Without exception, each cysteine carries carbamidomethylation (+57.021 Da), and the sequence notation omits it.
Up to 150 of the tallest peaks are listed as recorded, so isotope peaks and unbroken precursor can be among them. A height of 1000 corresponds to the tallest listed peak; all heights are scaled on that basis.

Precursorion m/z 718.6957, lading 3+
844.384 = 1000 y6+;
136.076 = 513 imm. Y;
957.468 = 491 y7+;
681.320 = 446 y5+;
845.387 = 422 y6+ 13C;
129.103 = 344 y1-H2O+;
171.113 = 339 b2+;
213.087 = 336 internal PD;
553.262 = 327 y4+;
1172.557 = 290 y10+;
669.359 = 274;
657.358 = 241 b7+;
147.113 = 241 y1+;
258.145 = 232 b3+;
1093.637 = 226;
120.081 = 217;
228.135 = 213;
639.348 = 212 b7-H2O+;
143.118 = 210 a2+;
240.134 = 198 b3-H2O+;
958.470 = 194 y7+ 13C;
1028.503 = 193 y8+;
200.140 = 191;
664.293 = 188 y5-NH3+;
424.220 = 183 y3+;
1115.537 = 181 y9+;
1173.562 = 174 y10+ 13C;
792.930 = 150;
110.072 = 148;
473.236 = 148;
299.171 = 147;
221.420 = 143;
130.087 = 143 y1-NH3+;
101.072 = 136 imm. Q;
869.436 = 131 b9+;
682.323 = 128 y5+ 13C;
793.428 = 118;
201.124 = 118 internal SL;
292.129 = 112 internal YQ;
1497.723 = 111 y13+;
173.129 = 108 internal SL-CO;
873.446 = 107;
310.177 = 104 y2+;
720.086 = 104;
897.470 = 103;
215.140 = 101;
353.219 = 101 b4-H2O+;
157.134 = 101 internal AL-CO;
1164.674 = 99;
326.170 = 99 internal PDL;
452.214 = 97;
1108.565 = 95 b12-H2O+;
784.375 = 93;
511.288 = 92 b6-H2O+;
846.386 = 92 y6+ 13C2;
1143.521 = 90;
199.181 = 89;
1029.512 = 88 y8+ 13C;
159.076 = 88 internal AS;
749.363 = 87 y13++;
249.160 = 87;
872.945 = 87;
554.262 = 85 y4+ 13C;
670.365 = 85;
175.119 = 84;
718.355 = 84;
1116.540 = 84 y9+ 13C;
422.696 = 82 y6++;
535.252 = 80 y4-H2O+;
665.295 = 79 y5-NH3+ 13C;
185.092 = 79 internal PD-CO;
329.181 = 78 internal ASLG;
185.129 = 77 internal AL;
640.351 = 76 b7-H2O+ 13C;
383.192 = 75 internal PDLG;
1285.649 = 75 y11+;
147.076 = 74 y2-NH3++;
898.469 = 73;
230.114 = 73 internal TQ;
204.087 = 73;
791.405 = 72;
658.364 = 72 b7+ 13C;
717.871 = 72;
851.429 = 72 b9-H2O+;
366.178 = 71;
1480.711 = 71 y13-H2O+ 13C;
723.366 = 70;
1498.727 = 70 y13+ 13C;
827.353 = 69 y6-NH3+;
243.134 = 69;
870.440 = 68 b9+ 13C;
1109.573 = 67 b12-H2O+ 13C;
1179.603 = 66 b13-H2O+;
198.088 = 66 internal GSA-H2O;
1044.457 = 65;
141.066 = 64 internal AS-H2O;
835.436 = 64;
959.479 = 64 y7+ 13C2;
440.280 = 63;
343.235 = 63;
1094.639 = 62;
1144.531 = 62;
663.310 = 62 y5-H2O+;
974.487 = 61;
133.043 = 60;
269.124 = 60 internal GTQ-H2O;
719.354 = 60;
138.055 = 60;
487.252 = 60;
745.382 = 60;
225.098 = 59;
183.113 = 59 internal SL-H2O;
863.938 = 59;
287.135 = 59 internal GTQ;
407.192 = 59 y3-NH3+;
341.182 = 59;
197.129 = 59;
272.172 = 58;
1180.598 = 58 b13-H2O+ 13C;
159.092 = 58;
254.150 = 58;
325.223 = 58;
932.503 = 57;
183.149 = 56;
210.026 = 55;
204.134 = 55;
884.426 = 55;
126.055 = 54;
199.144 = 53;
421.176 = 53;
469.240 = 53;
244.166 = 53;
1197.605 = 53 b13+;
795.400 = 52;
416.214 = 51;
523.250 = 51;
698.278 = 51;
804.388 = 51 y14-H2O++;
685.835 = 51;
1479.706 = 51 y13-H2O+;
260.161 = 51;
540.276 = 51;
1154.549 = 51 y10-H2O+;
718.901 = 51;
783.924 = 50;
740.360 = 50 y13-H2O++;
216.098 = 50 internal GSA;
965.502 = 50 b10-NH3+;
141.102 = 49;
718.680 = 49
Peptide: VASLGTQPDLGSALYQENYK
ID confidence: secure
Alternative assignments: n/a
Modified residues: none; Monoisotopic mass: 2153.0641 Da; Precursor error: +0.6 ppm; Taxon: Homo sapiens; Measured neutral mass: 2153.065 Da

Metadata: The sample material stems from Homo sapiens. Fragmented by HCD.